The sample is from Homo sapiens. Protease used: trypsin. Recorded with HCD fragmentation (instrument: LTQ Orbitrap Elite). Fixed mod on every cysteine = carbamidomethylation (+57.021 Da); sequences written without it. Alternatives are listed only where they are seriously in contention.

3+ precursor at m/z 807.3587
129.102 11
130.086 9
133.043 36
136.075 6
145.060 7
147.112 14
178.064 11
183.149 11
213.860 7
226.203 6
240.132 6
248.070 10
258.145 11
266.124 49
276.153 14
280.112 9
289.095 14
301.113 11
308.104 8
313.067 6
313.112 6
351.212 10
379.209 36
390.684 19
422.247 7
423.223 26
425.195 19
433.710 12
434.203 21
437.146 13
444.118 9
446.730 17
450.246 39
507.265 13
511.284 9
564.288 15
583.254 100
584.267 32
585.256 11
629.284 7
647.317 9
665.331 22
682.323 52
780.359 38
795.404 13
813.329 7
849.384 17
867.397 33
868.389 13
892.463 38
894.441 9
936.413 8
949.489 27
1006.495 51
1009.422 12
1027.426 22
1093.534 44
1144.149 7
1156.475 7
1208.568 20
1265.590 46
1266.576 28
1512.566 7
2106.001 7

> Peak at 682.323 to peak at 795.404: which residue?
The spacing of 113.081 matches leucine or isoleucine (L/I), whose residue mass is 113.084.

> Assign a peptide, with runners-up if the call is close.
AGHLAGGTDSCQGDSGGPLVCFEK [99%]

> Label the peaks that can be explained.
129.102 = y1-H2O; 130.086 = y1-NH3; 133.043 = imm(C(cam)); 145.060 = internal SG; 147.112 = y1; 248.070 = internal SC; 258.145 = y2-H2O; 266.124 = b3; 276.153 = y2; 280.112 = internal CF-CO; 289.095 = internal CQ; 301.113 = internal QGD; 308.104 = internal CF; 351.212 = a4; 379.209 = b4; 390.684 = b9++; 422.247 = a5; 423.223 = y3; 425.195 = b10-H2O++; 434.203 = b10++; 437.146 = internal CFE; 446.730 = y7++; 450.246 = b5; 507.265 = b6; 564.288 = b7; 583.254 = y4; 647.317 = b8-H2O; 665.331 = b8; 682.323 = y5; 780.359 = b9; 795.404 = y6; 813.329 = b18++; 849.384 = b10-H2O; 867.397 = b10; 892.463 = y7; 949.489 = y8; 1006.495 = y9; 1009.422 = b11-H2O; 1027.426 = b11; 1093.534 = y10; 1208.568 = y11; 1265.590 = y12